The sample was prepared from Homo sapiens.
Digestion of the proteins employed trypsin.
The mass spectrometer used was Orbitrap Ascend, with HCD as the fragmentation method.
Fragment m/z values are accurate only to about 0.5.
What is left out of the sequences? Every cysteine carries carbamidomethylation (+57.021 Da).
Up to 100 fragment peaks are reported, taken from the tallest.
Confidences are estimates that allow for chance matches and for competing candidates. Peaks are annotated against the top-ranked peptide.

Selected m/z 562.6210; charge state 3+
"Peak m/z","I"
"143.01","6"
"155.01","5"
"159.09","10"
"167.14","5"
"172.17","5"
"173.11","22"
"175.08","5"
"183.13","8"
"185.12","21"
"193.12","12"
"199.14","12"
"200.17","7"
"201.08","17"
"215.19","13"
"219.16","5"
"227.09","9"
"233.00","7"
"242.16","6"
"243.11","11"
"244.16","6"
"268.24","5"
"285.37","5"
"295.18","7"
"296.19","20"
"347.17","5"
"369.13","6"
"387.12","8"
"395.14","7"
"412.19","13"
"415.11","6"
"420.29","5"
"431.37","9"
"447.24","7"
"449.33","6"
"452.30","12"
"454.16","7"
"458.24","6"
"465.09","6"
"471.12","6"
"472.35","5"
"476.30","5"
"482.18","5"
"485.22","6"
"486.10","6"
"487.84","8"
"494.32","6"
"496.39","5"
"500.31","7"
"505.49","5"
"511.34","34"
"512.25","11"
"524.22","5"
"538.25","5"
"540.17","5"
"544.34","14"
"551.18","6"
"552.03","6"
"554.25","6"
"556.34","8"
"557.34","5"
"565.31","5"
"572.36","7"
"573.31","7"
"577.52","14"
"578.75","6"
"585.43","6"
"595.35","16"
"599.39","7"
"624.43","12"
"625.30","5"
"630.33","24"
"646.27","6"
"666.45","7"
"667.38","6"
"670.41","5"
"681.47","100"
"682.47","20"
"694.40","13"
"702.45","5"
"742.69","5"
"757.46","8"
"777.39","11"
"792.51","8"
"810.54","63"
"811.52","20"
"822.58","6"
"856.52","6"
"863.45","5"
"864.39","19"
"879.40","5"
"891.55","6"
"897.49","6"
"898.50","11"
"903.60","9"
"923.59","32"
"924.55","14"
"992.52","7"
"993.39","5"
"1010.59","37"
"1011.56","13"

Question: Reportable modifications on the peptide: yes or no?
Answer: Yes, this peptide has a heavy SILAC label on R1 and a heavy SILAC label on R14.

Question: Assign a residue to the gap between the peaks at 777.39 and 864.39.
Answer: For a gap of 87.00, the match is serine (S), with residue mass 87.03.

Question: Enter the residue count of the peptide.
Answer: Residue count: 14.

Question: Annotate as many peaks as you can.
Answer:
m/z 630.33: y(5)+
m/z 185.12: y(1)+
m/z 864.39: y(7)+
m/z 595.35: b(5)+
m/z 694.40: b(6)+
m/z 412.19: b(7)++
m/z 777.39: y(6)+
m/z 159.09: imm. W
m/z 487.84: y(8)-H2O++
m/z 387.12: y(3)+
m/z 395.14: b(3)+
m/z 573.31: y(4)+
m/z 992.52: y(8)+
m/z 494.32: b(4)+
m/z 369.13: y(3)-H2O+
m/z 476.30: b(4)-H2O+
m/z 167.14: y(1)-H2O+
m/z 993.39: y(8)+ isotope

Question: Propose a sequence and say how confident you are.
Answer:
- R[Label:13C(6)15N(4)]LDVTVQSFGWSDR[Label:13C(6)15N(4)]: confident